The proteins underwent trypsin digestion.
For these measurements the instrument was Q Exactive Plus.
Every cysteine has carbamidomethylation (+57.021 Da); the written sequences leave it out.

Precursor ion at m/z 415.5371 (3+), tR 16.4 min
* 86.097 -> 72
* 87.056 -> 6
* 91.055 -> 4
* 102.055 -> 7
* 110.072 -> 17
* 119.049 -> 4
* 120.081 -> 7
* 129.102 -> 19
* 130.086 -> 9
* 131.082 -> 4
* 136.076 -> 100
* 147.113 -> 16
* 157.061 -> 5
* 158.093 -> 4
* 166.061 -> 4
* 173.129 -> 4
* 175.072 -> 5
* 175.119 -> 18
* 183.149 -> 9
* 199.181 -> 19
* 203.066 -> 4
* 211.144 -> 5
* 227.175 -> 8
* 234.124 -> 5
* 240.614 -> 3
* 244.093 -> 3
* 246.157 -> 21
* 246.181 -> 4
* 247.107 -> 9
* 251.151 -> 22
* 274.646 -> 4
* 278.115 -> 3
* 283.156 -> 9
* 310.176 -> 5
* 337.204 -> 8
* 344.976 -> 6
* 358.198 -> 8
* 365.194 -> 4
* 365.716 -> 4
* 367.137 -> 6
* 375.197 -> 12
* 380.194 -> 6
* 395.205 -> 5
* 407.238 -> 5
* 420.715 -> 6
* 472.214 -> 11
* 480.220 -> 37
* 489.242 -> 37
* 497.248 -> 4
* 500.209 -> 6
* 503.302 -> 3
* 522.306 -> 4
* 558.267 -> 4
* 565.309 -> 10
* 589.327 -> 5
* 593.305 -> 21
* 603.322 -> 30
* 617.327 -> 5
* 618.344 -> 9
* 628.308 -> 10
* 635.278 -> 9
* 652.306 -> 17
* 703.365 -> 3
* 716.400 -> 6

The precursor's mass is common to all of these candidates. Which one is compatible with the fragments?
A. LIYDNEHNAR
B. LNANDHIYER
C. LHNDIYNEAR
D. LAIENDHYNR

LHNDIYNEAR, listed as C.

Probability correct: 99%
Fragment assignments:
mz,ion
86.097,immonium L/I
87.056,immonium N
102.055,immonium E
110.072,immonium H
136.076,immonium Y
158.093,y(1)-NH3
175.119,y(1)
240.614,b(4)(2+)
244.093,int(NE)
246.157,y(2)
251.151,b(2)
278.115,int(YN)
365.194,b(3)
367.137,int(HND)
375.197,y(3)
472.214,y(4)-NH3
480.220,b(4)
489.242,y(4)
565.309,a(5)
593.305,b(5)
635.278,y(5)-NH3
652.306,y(5)